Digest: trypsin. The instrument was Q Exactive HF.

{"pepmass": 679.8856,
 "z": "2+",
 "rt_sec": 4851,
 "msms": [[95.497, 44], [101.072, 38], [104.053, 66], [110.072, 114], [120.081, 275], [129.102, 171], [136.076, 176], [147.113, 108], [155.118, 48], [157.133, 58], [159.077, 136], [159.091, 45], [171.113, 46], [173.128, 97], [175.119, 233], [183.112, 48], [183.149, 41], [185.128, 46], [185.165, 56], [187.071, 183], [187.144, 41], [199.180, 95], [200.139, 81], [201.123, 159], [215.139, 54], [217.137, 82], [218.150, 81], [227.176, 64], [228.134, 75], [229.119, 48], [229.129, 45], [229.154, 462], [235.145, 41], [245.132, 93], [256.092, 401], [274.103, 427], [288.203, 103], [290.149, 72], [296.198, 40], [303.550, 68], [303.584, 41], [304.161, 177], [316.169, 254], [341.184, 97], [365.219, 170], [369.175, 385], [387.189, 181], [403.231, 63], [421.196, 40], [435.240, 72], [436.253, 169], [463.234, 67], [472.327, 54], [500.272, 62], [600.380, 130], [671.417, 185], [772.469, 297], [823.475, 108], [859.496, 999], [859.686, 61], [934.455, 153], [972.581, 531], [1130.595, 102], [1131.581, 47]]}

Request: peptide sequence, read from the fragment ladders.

Taking the precursor at m/z 679.8856 with its charge of 2+, we get a neutral mass of 1357.757 Da.

From a start of water plus a proton (19.018), the y ions read from the C-terminal end:
y1 175.119: +156.101 = R
y2 288.203: +113.084 = L/I
y4 472.327: +184.124 = a gap consistent with A + L/I
y5 600.380: +128.053 = Q
y6 671.417: +71.037 = A
y7 772.469: +101.052 = T
y8 859.496: +87.027 = S
y9 972.581: +113.085 = L/I
Subtracting the last y ion from MH+: 386.18 = a stretch that the mass alone does not identify

The b series goes from the N-terminus, and its starting value is a proton (1.007):
b ion 187.071: +186.064 = a gap consistent with W, or A + D, or E + G
b ion 274.103: +87.032 = S
b ion 387.189: +113.086 = L/I
b ion 500.272: +113.083 = L/I

Together the steps give [gap 186.064]SLLSTAQ[gap 184.124]LR, with each open stretch written as its mass. Any L could be I.

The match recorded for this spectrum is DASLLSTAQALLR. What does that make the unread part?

DA accounts for the 186.064 gap (calc. 186.064).
AL accounts for the 184.124 gap (calc. 184.121).
Total: 1357.757 Da calculated, 1357.757 Da from the precursor.

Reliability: 99%
Fragment assignments: y(1) = 175.119; y(2) = 288.203; y(4) = 472.327; y(5) = 600.380; y(6) = 671.417; y(7) = 772.469; y(8) = 859.496; y(9) = 972.581; b(2) = 187.071; b(3) = 274.103; b(4) = 387.189; b(5) = 500.272; b(3)-18 = 256.092; b(4)-18 = 369.175; a(2) = 159.077; int AL-28 = 157.133; int SL-28 = 173.128; int SL-18 = 183.112; int AL = 185.128; int LL-28 = 199.180; int SL = 201.123; int LL = 227.176; immonium Q = 101.072